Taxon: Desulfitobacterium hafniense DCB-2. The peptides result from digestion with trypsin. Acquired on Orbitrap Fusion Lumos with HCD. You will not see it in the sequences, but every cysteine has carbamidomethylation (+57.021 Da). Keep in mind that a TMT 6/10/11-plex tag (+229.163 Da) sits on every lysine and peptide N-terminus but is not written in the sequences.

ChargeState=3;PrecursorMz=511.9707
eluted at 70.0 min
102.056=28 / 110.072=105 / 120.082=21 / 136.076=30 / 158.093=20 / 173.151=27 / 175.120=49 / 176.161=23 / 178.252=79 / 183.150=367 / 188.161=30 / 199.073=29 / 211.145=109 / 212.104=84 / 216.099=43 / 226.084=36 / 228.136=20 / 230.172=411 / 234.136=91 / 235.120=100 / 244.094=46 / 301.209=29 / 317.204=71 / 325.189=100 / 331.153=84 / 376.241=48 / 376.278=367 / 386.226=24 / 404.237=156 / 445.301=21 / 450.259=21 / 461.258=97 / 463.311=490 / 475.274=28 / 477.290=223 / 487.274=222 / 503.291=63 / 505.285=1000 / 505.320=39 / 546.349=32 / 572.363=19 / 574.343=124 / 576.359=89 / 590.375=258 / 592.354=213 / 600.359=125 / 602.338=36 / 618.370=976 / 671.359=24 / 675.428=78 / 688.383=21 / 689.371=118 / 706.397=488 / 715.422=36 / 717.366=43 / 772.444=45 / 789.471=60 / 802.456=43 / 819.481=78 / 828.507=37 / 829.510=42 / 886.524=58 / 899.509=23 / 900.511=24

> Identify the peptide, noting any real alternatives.
SSTIPINESK
Reliability: 0.99
Close rivals: none found

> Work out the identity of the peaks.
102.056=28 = immonium E / 110.072=105 = unknown / 120.082=21 = unknown / 136.076=30 = unknown / 158.093=20 = unknown / 173.151=27 = unknown / 175.120=49 = unknown / 176.161=23 = unknown / 178.252=79 = unknown / 183.150=367 = internal IP-CO / 188.161=30 = unknown / 199.073=29 = unknown / 211.145=109 = internal IP / 212.104=84 = unknown / 216.099=43 = internal NE-CO / 226.084=36 = internal NE-H2O / 228.136=20 = internal IN / 230.172=411 = cleaved tag / 234.136=91 = unknown / 235.120=100 = unknown / 244.094=46 = internal NE / 301.209=29 = unknown / 317.204=71 = b1 / 325.189=100 = internal PIN / 331.153=84 = unknown / 376.241=48 = a2 / 376.278=367 = y1 / 386.226=24 = b2-H2O / 404.237=156 = b2 / 445.301=21 = y2-H2O / 450.259=21 = y6-NH3^2 / 461.258=97 = unknown / 463.311=490 = y2 / 475.274=28 = unknown / 477.290=223 = a3 / 487.274=222 = b3-H2O / 503.291=63 = unknown / 505.285=1000 = b3 / 505.320=39 = unknown / 546.349=32 = unknown / 572.363=19 = unknown / 574.343=124 = y3-H2O / 576.359=89 = unknown / 590.375=258 = a4 / 592.354=213 = y3 / 600.359=125 = b4-H2O / 602.338=36 = unknown / 618.370=976 = b4 / 671.359=24 = unknown / 675.428=78 = unknown / 688.383=21 = y4-H2O / 689.371=118 = y4-NH3 / 706.397=488 = y4 / 715.422=36 = b5 / 717.366=43 = unknown / 772.444=45 = unknown / 789.471=60 = unknown / 802.456=43 = y5-NH3 / 819.481=78 = y5 / 828.507=37 = b6 / 829.510=42 = unknown / 886.524=58 = unknown / 899.509=23 = y6-NH3 / 900.511=24 = y6-NH3 M+1

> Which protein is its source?
Transcriptional regulator, MerR family (Dhaf_4233, B8FUH0), residues 92 to 101.

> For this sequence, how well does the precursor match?
The expected m/z is 511.9678, making the error +5.7 ppm.

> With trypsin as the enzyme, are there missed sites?
The peptide contains none.